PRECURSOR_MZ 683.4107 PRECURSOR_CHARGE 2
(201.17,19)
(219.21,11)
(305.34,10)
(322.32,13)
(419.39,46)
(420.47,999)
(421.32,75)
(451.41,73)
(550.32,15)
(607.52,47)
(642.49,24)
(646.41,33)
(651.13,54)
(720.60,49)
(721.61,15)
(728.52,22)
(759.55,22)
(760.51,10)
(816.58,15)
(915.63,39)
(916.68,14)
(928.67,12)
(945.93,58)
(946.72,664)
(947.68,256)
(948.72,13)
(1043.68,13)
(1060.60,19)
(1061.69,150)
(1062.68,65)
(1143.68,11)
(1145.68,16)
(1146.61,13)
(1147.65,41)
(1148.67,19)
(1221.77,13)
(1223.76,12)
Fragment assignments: y1 +K[iTRAQ8plex] at 451.41; y3 +GV at 607.52; y4 +L at 720.60; y6 +PE at 946.72; b1 +[iTRAQ8plex]-D at 420.47; b3 +PE at 646.41; b4 +L at 759.55; b5 +G at 816.58; b6 +V at 915.63; y6-18 at 928.67; b1 isotope at 421.32; y4 isotope at 721.61; b4 isotope at 760.51; b6 isotope at 916.68; y6 isotope at 947.68
Match: [iTRAQ8plex]-DPELGVK[iTRAQ8plex]
Confidence: probable, 95%
Modified residues: an iTRAQ 8-plex tag on the N-terminus and an iTRAQ 8-plex tag on K7 | Bonds covered: 5 of 6 | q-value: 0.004 | Observed mass: 1364.807 Da | Residues whose order the peaks leave open: P2-E3

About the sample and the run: Origin (species): Rattus rattus. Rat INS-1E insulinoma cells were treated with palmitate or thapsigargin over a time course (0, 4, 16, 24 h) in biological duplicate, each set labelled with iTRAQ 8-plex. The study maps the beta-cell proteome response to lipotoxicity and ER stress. Experimental condition: material: INS-1E insulinoma cells; strain: INS-1E. The peptides result from digestion with trypsin. MS instrument: LTQ Orbitrap Velos | fragmentation: CID. Low-resolution MS/MS; allow 0.5 m/z on fragment masses.